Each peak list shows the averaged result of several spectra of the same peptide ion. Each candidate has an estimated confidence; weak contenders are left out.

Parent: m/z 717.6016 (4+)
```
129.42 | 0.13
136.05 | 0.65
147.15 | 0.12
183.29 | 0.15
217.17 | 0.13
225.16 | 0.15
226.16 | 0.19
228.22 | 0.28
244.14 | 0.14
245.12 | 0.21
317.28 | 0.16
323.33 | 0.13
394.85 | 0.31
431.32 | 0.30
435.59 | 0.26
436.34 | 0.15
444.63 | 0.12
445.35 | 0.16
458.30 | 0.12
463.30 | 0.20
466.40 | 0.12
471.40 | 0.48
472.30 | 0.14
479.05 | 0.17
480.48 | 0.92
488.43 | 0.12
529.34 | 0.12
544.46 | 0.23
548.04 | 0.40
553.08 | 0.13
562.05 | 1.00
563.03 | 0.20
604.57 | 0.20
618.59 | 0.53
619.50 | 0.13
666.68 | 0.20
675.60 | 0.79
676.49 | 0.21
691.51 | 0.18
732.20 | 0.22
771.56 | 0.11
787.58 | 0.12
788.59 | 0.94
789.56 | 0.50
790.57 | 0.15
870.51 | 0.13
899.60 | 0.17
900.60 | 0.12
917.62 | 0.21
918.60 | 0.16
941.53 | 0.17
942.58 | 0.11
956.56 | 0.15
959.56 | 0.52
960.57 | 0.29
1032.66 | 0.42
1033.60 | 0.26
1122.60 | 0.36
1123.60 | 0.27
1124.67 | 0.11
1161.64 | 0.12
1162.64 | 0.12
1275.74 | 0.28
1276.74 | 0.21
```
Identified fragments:
| m/z | ion |
|---|---|
| 147.15 | y1 +K |
| 317.28 | y3 +GI |
| 431.32 | y4 +N |
| 544.46 | y5 +L |
| 691.51 | y6 +F |
| 788.59 | y7 +P |
| 917.62 | y8 +E |
| 1032.66 | y9 +D |
| 1161.64 | y10 +E |
| 1275.74 | y11 +N |
| 225.16 | b2 +SH |
| 463.30 | b4 +TH |
| 787.58 | b8 |
| 959.56 | b10 +TA |
| 480.48 | b10²⁺ |
| 1122.60 | b11 +Y |
| 562.05 | b11²⁺ |
| 618.59 | b12²⁺ +L |
| 771.56 | y7-NH3 |
| 899.60 | y8-H2O |
| 941.53 | b10-H2O |
| 870.51 | b9-H2O or b24³⁺ |
| 136.05 | imm Y |
| 789.56 | y7 M+1 |
| 942.58 | b10-H2O M+1 |
| 960.57 | b10 M+1 |
| 1033.60 | y9 M+1 |
| 1123.60 | b11 M+1 |
| 1276.74 | y11 M+1 |
Top candidate: SHTHPLGGTAYLN(deam)LENEDEPFLNGIK [0.65] or SHTHPLGGTAYLNLEN(deam)EDEPFLNGIK [0.35]

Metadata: Species: Zea mays. The spectra were recorded with HCD fragmentation. MS2 resolution: low (0.5 m/z tolerance).